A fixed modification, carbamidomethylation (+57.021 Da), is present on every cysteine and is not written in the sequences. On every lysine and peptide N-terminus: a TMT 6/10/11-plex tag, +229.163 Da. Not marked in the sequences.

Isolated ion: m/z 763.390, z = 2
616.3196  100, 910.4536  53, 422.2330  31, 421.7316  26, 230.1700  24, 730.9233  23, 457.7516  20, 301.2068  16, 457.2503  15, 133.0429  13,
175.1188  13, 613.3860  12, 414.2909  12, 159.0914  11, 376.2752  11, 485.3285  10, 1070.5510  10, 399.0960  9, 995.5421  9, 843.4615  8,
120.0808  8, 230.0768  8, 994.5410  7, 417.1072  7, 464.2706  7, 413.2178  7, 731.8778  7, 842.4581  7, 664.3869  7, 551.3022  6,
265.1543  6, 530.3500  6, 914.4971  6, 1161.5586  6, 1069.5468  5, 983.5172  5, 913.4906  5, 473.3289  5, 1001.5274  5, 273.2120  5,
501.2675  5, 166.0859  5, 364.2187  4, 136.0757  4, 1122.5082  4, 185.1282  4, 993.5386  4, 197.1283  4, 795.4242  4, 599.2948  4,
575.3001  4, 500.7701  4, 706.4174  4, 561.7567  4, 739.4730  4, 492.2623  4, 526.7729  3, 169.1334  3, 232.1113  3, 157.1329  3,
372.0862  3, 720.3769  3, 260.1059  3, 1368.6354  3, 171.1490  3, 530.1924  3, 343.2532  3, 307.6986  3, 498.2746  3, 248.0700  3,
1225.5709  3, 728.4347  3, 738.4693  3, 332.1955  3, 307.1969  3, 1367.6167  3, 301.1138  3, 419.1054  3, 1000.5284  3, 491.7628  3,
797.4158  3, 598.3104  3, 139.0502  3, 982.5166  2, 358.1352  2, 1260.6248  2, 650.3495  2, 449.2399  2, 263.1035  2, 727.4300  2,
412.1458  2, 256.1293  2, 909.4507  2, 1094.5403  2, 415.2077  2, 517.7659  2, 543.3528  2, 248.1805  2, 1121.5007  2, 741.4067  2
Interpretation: AYSLMDPSWAR
Reliability: high, 99%
Other candidates: none in contention
Chemical formula: C66[13C]4H105N16[15N]O19S
Theoretical neutral mass: 1524.7598 Da
Backbone bonds with an ion: 8 of 10
Observed mass: 1524.765 Da
Residues whose order the peaks leave open: P7-S8, W9-A10
What each peak is: 136.0757 = imm. Y; 159.0914 = imm. W; 175.1188 = y1; 230.1700 = whole tag; 273.2120 = a1; 301.2068 = b1; 415.2077 = y3-NH3; 464.2706 = b2; 551.3022 = b3; 598.3104 = y5-H2O; 599.2948 = y5-NH3; 616.3196 = y5; 664.3869 = b4; 795.4242 = b5; 910.4536 = b6; 1094.5403 = b8; 1225.5709 = y10

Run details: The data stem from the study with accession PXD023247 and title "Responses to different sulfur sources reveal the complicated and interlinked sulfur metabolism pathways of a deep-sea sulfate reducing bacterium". The sample was obtained from Oceanidesulfovibrio marinus. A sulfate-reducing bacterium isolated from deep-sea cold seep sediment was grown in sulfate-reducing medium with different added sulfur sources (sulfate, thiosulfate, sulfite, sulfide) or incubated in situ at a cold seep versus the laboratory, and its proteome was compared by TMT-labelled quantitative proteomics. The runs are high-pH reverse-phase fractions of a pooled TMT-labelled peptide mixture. Recorded for this sample: run type: fraction series; strain: CS1; material: cells. The protein sample was treated with trypsin for digestion. Instrument and fragmentation method: Q Exactive Plus, HCD.